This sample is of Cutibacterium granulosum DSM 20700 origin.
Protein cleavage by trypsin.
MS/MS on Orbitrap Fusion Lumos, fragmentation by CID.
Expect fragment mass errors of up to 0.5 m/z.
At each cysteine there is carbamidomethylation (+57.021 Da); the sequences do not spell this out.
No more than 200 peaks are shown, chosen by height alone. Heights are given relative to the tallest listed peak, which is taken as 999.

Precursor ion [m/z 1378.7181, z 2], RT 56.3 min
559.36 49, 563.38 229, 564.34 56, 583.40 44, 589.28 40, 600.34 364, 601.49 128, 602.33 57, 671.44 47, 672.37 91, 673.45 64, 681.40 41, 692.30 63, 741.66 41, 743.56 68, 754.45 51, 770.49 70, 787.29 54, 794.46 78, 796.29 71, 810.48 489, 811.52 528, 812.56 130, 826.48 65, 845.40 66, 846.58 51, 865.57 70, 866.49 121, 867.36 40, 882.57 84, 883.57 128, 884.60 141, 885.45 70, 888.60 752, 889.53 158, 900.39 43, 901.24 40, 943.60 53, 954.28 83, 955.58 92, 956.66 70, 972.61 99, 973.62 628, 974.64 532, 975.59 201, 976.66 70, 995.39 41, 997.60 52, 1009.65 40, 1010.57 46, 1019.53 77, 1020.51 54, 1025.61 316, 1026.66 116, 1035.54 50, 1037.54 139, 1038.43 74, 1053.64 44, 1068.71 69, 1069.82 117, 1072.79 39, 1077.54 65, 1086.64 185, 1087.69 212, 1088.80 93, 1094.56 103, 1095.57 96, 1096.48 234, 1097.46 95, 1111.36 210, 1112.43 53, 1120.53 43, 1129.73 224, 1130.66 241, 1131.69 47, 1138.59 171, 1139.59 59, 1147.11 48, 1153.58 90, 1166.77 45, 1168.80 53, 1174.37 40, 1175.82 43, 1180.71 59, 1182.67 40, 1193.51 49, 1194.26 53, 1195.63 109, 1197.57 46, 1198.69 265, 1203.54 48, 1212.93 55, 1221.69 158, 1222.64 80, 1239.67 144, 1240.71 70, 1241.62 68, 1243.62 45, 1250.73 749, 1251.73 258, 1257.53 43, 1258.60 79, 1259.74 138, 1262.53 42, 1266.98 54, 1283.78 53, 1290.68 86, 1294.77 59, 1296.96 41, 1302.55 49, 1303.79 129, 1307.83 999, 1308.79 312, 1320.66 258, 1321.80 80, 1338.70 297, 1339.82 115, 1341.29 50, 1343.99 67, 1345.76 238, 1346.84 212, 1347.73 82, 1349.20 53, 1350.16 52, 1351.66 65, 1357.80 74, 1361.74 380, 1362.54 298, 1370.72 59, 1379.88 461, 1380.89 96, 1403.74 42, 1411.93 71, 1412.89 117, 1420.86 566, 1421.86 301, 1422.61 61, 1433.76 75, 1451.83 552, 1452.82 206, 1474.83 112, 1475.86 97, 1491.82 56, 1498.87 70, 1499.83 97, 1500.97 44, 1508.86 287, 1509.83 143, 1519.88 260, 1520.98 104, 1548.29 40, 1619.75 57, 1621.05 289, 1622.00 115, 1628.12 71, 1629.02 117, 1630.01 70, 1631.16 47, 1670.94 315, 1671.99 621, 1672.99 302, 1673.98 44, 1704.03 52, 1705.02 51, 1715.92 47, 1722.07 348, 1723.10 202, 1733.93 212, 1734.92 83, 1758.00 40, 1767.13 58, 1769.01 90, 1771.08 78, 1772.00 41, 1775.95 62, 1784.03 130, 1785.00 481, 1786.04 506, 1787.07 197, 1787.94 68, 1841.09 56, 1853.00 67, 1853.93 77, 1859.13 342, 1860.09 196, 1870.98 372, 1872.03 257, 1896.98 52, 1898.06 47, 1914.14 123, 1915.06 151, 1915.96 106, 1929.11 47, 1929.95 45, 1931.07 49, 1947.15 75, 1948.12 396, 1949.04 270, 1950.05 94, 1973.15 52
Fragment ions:
973.62 y8
1786.04 y16 isotope
810.48 y7
1785.00 y16
600.34 y5
1670.94 y15
1345.76 y12
1129.73 y10
1346.84 y12 isotope
1086.64 b10
1784.03 b17
601.49 y5 isotope
1474.83 y13
972.61 b9
1475.86 y13 isotope
955.58 b9-NH3 or y8-H2O
672.37 b6
1947.15 b18
1411.93 b13
1498.87 b14
1068.71 b10-H2O
743.56 b7
826.48 b8-H2O
559.36 b5
1929.11 b18-H2O
1166.77 b11-NH3
583.40 y5-NH3
1072.79 y9
Possible identities:
1) KPFSVIATQNPVESEGVYPLPEAQR (high)
Monoisotopic mass: 2755.4181 Da
Precursor mass error: +1.3 ppm
Explained intensity: 18%
Residues whose order the peaks leave open: K1-V5, T8-Q9, P11-V12, P19-L20, P21-R25